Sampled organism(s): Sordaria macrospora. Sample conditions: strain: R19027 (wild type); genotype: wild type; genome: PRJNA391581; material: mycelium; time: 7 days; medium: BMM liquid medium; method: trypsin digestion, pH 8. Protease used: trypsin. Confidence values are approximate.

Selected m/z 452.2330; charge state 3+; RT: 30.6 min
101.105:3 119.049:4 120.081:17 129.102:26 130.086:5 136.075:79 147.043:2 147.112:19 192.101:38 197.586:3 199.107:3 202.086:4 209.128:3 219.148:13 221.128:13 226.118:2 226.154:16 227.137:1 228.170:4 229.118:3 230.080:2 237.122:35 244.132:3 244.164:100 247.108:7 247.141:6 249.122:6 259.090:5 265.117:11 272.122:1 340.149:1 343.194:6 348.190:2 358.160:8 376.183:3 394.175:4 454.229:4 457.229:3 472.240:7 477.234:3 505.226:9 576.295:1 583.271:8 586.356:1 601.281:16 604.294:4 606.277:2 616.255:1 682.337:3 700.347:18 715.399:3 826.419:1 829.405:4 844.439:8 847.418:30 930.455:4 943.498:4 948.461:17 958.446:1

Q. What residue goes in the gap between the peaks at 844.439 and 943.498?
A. Observed 99.059, residue mass 99.068, matched to valine (V).

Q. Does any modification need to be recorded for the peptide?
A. None to report.

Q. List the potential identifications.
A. YTFVEEVKDPK, 99%

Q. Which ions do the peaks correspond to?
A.
y(1): 147.112
y(2): 244.164
y(5): 586.356
y(6): 715.399
y(7): 844.439
y(8): 943.498
b(2): 265.117
y(1)-H2O: 129.102
y(1)-NH3: 130.086
y(2)-H2O: 226.154
y(2)-NH3: 227.137
b(2)-H2O: 247.108
b(3)-H2O: 394.175
a(2): 237.122
int(FV-CO): 219.148
int(TF-CO): 221.128
int(VK): 228.170
int(VE): 229.118
int(FV): 247.141
int(TF): 249.122
int(EE): 259.090
int(VEE-H2O): 340.149
int(VKD): 343.194
int(TFV): 348.190
int(VEE): 358.160
int(FVE): 376.183
int(VEEV): 457.229
int(EVKD): 472.240
int(TFVE): 477.234
int(FVEE): 505.226
immonium F: 120.081
immonium Y: 136.075

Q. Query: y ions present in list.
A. y1, y2, y5, y6, y7 and y8.

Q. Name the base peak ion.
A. You are looking at y(2) at m/z 244.164, which corresponds to the last 2 residues (PK), charge 1+.

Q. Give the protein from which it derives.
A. T-complex protein 1 subunit zeta (SMACR_06051, A0A8S8ZLC5), residues 361 to 371.